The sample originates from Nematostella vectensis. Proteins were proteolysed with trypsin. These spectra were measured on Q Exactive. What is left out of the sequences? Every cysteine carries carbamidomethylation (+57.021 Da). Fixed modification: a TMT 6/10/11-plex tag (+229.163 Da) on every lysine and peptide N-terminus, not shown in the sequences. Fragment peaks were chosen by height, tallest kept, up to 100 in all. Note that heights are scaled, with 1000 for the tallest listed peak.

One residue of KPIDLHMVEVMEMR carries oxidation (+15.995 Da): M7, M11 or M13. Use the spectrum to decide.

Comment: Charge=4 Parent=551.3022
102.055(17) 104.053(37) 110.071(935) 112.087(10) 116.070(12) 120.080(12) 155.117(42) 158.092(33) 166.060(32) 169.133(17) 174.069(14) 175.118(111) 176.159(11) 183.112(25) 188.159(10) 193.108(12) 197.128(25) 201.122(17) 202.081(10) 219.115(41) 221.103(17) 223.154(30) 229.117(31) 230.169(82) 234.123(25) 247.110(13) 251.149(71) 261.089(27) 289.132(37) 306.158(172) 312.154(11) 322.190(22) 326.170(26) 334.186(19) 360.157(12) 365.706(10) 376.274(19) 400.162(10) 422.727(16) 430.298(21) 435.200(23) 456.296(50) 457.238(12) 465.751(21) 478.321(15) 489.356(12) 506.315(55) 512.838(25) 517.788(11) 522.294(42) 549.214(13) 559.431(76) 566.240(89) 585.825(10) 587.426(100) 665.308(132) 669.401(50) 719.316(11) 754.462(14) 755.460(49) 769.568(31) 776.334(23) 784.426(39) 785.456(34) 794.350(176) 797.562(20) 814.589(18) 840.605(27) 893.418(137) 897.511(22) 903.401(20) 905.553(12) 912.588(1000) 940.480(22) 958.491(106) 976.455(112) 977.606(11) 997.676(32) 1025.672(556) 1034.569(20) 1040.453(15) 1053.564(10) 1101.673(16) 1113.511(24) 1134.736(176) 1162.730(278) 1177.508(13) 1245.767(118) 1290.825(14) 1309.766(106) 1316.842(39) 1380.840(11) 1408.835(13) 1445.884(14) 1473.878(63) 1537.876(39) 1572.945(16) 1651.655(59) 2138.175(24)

So it is M7: KPIDLHM(+15.99)VEVMEMR. The site that agrees with y5 at 665.308, y6 at 794.350 and y7 at 893.418 is M7 and not M11. Ion(s) y2 at 306.158, y6 at 794.350 and y7 at 893.418: match for M7, no match for M13.

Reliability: 0.99
Fragment annotation: 102.055 imm(E), 104.053 imm(M), 110.071 imm(H), 112.087 imm(R-NH3), 158.092 y1-NH3, 175.118 y1, 201.122 internal ID-CO, 219.115 internal M(+15.99)V-CO, 223.154 internal LH-CO, 229.117 internal ID, 230.169 intact tag, 247.110 internal M(+15.99)V, 251.149 internal LH, 261.089 internal ME, 289.132 y2-NH3, 306.158 y2, 326.170 internal PID, 360.157 internal EVM, 435.200 y3, 549.214 y4-NH3, 559.431 a1, 566.240 y4, 587.426 b1, 665.308 y5, 769.568 a3, 776.334 y6-H2O, 794.350 y6, 797.562 b3, 893.418 y7, 912.588 b4, 976.455 y8-CH4SO, 997.676 a5, 1025.672 b5, 1040.453 y8, 1113.511 y9-CH4SO, 1134.736 a6, 1162.730 b6, 1177.508 y9, 1245.767 b7-CH4SO, 1309.766 b7, 1380.840 a8, 1408.835 b8, 1473.878 b9-CH4SO, 1537.876 b9, 1572.945 b10-CH4SO